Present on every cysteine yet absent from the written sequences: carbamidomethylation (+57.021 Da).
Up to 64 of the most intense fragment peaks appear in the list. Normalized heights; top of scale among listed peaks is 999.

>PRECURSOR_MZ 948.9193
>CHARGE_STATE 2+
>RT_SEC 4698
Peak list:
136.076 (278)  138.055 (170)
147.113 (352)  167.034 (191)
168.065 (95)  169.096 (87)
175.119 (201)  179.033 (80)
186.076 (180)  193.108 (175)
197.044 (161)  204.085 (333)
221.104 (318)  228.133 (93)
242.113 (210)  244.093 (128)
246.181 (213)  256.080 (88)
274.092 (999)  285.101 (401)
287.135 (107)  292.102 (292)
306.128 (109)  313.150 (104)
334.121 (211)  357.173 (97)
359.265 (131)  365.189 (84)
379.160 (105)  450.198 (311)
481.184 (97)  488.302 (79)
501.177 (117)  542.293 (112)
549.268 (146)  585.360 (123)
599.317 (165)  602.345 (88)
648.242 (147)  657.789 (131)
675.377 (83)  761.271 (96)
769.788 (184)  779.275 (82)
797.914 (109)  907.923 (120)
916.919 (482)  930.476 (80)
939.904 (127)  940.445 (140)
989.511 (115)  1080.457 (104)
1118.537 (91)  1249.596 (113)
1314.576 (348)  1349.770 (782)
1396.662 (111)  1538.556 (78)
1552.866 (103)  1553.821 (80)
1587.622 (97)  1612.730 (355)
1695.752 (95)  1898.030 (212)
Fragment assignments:
916.919 → p-CH4SO++
285.101 → b2
1612.730 → y13
147.113 → y1
221.104 → b2-CH4SO
246.181 → y2
769.788 → b12++
648.242 → b5
359.265 → y3
939.904 → p-H2O++
501.177 → b4
989.511 → y8
1249.596 → y10
1396.662 → y11
357.173 → int(LNE)
761.271 → b6-H2O
1118.537 → y9
602.345 → y5
779.275 → b6
488.302 → y4
1538.556 → b12
Putative peptide: HM[+15.9949]SEFMECNLNELVK
Reliability: very high
Mods: oxidation on M2 | Formula: C79H125N21O27S3 | Bonds covered: 10 of 14 | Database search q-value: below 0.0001 | Species: Homo sapiens | Neutral mass: 1895.824 Da | Order not fixed by the main ion series: H1-M2, S3-E4, C8-L10

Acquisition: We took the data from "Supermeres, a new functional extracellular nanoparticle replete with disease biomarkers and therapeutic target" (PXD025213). Sample origin: Homo sapiens. Proteolysis was carried out with trypsin. Fragmentation was carried out by HCD, with Q Exactive Plus as the instrument.